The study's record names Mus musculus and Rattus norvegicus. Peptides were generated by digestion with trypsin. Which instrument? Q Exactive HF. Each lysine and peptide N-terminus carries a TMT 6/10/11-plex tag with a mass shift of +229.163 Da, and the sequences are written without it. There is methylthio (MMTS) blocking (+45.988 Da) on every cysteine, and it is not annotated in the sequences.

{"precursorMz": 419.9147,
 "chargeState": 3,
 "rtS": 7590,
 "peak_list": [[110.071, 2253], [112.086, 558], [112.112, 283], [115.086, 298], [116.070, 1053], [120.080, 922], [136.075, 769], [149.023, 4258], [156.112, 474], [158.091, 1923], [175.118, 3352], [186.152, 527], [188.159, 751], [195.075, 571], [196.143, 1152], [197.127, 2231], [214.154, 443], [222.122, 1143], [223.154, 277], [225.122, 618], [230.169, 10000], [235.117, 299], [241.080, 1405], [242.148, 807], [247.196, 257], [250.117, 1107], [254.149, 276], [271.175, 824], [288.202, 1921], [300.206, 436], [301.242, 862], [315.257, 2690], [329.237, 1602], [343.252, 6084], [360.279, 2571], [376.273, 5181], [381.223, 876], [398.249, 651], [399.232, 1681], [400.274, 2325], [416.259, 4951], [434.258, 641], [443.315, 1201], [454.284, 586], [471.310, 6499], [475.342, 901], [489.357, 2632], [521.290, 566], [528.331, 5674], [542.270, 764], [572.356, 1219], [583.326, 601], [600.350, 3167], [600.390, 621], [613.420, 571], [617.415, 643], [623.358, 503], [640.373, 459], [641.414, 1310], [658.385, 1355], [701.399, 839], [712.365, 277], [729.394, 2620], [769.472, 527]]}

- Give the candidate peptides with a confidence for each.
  {"LQEEIQLR": "high, 99%"}

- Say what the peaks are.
  Imm-R-NH3 = 112.09, y1-NH3 = 158.09, y1 = 175.12, whole tag = 230.17, y2-NH3 = 271.18, y2 = 288.20, a1 = 315.26, b1 = 343.25, y3-H2O = 398.25, y3-NH3 = 399.23, y3 = 416.26, a2 = 443.32, b2-NH3 = 454.28, b2 = 471.31, a3 = 572.36, b3-NH3 = 583.33, b3 = 600.35, y5-H2O = 640.37, y5 = 658.39, a4 = 701.40, b4-NH3 = 712.37, b4 = 729.39

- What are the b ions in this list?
  b1, b2, b3 and b4.

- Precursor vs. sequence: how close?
  The expected m/z is 419.9170, making the error -5.5 ppm.

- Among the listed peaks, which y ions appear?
  y1, y2, y3 and y5.

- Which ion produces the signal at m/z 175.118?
  The signal at m/z 175.118 is annotated y1: the last residue (R), charge 1+.